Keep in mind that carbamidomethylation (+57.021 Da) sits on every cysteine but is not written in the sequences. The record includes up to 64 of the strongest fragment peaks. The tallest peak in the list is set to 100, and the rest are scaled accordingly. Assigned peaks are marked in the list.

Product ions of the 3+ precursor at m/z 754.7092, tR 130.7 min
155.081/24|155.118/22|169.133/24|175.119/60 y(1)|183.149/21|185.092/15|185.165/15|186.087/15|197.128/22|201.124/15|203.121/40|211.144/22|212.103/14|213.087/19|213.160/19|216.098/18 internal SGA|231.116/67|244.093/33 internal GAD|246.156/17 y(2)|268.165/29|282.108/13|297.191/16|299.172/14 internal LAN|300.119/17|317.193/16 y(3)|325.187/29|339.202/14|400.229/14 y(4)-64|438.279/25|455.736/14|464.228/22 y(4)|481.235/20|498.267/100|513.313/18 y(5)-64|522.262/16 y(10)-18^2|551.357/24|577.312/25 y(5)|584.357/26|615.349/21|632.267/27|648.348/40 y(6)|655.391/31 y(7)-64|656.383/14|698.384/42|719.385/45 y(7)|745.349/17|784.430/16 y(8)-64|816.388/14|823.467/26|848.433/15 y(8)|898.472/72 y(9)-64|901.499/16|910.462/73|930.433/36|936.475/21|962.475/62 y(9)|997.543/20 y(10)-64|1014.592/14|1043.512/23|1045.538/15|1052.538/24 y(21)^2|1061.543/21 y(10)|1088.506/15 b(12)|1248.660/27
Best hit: GTPGFSGADLANLVNEAALM[Oxidation]AAR, very high, 99%
PTMs: oxidation on M20
Elemental formula: C96H156N28O33S
Calculated monoisotopic mass: 2261.1110 Da
Error: -2.3 ppm
Residues whose order the peaks leave open: G1-T2, P3-N12

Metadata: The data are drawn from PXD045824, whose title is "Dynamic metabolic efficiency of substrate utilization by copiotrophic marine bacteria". The study covers Alteromonas macleodii and Ruegeria pomeroyi DSS-3. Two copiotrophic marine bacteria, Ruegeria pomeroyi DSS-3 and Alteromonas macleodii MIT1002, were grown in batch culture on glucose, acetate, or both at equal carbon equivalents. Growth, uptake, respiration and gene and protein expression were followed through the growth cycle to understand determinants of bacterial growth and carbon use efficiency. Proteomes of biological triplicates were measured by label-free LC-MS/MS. Experimental condition: strain: DSS-3; material: cells; medium: glucose + acetate. Proteins were digested with trypsin. Tandem mass spectra were obtained on Orbitrap Fusion.